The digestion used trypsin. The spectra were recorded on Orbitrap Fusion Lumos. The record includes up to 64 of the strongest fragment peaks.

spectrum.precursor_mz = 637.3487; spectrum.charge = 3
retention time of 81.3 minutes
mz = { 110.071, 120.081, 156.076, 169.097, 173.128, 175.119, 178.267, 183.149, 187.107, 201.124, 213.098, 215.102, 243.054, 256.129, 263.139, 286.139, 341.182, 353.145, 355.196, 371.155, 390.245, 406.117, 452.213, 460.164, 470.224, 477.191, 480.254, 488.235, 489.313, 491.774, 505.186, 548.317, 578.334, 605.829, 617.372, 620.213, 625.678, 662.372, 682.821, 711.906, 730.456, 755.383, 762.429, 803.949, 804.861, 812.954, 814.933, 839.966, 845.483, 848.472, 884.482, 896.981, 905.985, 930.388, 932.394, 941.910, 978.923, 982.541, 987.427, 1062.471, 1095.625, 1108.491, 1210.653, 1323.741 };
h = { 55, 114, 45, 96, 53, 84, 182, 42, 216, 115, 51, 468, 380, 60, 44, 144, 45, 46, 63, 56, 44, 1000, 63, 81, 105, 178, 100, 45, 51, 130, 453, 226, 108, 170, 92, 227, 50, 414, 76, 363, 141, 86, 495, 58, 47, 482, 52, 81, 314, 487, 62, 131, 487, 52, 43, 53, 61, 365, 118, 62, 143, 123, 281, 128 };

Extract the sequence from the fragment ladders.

Precursor m/z 637.3487 at 3+ works out to 1909.024 Da neutral mass.

Reading from the C-terminal end, the y series starts at water plus a proton (19.018):
y1 175.119: +156.101 = R
y3 390.245: +215.126 = a gap consistent with K + S
y4 489.313: +99.068 = V
y5 617.372: +128.059 = Q
y6 730.456: +113.084 = L/I
y7 845.483: +115.027 = D
y8 982.541: +137.058 = H
y9 1095.625: +113.084 = L/I
y10 1210.653: +115.028 = D
y11 1323.741: +113.088 = L/I
How far from the last y ion to MH+? 586.29 = a gap that this step does not resolve

From a start of one proton (1.007), the b ions read from the N-terminal end:
b2 215.102: +214.095 = a gap consistent with D + V
b3 286.139: +71.037 = A
b5 488.235: +202.096 = a gap consistent with A + M, or C + V, or T + T

The complement of y 1323.741 lies 99.06 from b 488.235: V

Putting the steps together: [214.095 Da]A[202.096 Da]VLDLHDLQV[215.126 Da]R. This is not a full sequence. L = Leu or Ile.

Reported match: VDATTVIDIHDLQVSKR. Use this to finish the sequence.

214.095: VD, 214.095 by calculation
202.096: TT, 202.095 by calculation
215.126: SK, 215.127 by calculation
Calculated mass 1909.027 Da; observed 1909.024 Da.

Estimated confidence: 99%
Marked peaks: 110.07 is H immonium; 173.13 is int. TV-CO; 175.12 is y1+; 187.11 is a2+; 201.12 is int. TV; 215.10 is b2+; 286.14 is b3+; 390.25 is y3+; 470.22 is b5-H2O+; 488.24 is b5+; 489.31 is y4+; 491.77 is y8++; 548.32 is y9++; 605.83 is y10++; 617.37 is y5+; 662.37 is y11++; 711.91 is y12++; 730.46 is y6+; 762.43 is y13++; 803.95 is y14-H2O++; 812.95 is y14++; 839.97 is y15-NH3++; 845.48 is y7+; 848.47 is y15++; 896.98 is y16-H2O++; 905.99 is y16++; 982.54 is y8+; 1095.63 is y9+; 1210.65 is y10+; 1323.74 is y11+